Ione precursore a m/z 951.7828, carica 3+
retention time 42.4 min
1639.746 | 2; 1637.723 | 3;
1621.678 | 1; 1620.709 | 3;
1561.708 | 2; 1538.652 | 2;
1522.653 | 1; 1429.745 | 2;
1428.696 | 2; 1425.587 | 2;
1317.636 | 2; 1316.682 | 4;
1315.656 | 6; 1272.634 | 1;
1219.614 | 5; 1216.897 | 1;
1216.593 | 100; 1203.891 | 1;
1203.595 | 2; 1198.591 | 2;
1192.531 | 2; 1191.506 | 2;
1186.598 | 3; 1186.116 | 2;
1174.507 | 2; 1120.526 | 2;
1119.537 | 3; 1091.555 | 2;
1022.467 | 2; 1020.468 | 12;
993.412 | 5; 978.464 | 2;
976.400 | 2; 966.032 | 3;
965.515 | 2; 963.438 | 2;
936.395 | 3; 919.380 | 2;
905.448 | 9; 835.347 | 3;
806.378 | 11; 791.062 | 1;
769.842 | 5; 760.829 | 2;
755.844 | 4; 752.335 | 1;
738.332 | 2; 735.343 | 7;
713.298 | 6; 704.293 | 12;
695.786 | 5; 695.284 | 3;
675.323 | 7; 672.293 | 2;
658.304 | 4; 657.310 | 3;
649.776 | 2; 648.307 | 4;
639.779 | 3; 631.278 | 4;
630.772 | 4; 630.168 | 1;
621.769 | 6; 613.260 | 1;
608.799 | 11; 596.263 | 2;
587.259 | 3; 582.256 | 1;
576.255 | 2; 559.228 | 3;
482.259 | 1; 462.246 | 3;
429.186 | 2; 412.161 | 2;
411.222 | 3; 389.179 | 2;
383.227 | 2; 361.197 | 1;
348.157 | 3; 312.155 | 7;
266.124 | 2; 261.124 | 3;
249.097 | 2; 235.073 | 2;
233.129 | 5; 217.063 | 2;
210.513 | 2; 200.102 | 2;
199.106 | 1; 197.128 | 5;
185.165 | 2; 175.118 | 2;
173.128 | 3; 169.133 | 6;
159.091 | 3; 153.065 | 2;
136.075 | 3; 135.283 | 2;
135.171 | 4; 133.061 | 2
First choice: QHYFVC[Carbamidomethyl]TGPTSM[Oxidation]LVPVDVASGETWR - very strong, 99%
Modifications: carbamidomethylation on C6 and oxidation on M12; Chemical formula: C126H189N33O39S2; Theoretical neutral mass: 2852.3262 Da; Residues whose order the peaks leave open: Q1-H2, P9-T10, G21-E22
Interpreted peaks: 136.08 immonium Y | 159.09 immonium W | 169.13 VP-CO internal | 175.12 y(1) | 197.13 VP internal | 199.11 PT internal | 217.06 SM[Oxidation]-H2O internal | 233.13 M[Oxidation]L-CO internal | 235.07 SM[Oxidation] internal | 249.10 b(2)-NH3 | 261.12 M[Oxidation]L internal | 266.12 b(2) | 312.16 PVD internal | 348.16 SM[Oxidation]L internal | 361.20 y(2) | 411.22 VPVD internal | 412.16 b(3)-NH3 | 429.19 b(3) | 462.25 y(3) | 482.26 PVDVA internal | 559.23 b(4)-NH3 | 576.26 b(4) | 587.26 b(10)-H2O^2 | 596.26 b(10)^2 | 608.80 y(11)^2 | 630.77 b(11)-H2O^2 | 631.28 y(5)-NH3 | 639.78 b(11)^2 | 648.31 y(5) | 657.31 b(5)-H2O | 658.30 b(5)-NH3 | 675.32 b(5) | 704.29 b(12)-H2O^2 | 713.30 b(12)^2 | 735.34 y(6) | 760.83 b(13)-H2O^2 | 769.84 b(13)^2 | 806.38 y(7) | 835.35 b(6) | 905.45 y(8) | 919.38 b(7)-NH3 | 936.40 b(7) | 976.40 b(8)-NH3 | 993.41 b(8) | 1020.47 y(9) | 1119.54 y(10) | 1174.51 b(10)-NH3 | 1191.51 b(10) | 1198.59 y(11)-H2O | 1216.59 y(11) | 1315.66 y(12) | 1425.59 b(12) | 1538.65 b(13) | 1620.71 b(14)-NH3 | 1637.72 b(14)

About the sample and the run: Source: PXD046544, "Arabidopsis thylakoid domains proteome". Derived from Arabidopsis thaliana. Thylakoids from rosettes solubilised with digitonin, fractions pelleted by differential centrifugation; short SDS-PAGE, in-gel trypsin digestion; C18 nanoLC 60 min gradient, Q Exactive HF data-dependent MS/MS, iRT peptides spiked. Sample details: strain: Col-0; genotype: wild type; material: thylakoid stroma lamellae fraction. enzyme=trypsin. Note that fragmentation was by HCD.